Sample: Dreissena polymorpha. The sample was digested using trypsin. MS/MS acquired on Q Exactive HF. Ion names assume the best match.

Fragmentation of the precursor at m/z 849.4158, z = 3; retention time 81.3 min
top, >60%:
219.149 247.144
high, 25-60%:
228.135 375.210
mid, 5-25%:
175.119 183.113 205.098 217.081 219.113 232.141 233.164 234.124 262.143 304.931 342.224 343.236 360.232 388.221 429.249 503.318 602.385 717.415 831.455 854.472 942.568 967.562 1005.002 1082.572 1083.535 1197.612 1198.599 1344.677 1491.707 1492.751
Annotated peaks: a2 219.149 | b2 247.144 | internal LN 228.135 | y4 503.318 | y7 854.472 | y2 262.143 | y8 967.562 | y5 602.385 | y11 1344.677 | y10 1197.612 | y9 1082.572 | y6 717.415 | internal SE 217.081 | internal FA 219.113 | b3 360.232
Candidates:
#1 VFLNFASEM(+15.99)FFDDLHDVKLDK (confidence 99%)
Elemental formula: C118H172N26O35S
Precursor error: +2.2 ppm
Bonds covered: 11 of 20